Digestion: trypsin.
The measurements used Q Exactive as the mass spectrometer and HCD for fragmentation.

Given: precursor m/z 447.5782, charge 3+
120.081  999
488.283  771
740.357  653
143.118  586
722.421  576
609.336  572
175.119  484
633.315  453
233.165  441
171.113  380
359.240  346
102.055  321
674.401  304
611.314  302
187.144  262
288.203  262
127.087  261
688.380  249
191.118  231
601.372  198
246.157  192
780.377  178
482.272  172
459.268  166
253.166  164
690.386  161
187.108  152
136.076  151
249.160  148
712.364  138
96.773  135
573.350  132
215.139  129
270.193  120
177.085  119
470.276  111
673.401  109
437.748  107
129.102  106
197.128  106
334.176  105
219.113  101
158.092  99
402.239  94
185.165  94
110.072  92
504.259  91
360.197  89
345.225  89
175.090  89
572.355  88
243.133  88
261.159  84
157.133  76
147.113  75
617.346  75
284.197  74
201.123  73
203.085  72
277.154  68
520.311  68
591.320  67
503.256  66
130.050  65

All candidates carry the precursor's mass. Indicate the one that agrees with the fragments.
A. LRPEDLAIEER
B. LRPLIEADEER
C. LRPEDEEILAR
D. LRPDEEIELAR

D, i.e. LRPDEEIELAR.

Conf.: near certain, 99%
Annotation: 102.055: Imm-E | 127.087: b2-17^2 | 158.092: y1-17 | 175.119: y1 | 246.157: y2 | 253.166: b2-17 | 270.193: b2 | 359.240: y3 | 470.276: y4-18 | 482.272: b4 | 488.283: y4 | 601.372: y5 | 611.314: b5 | 712.364: a6 | 740.357: b6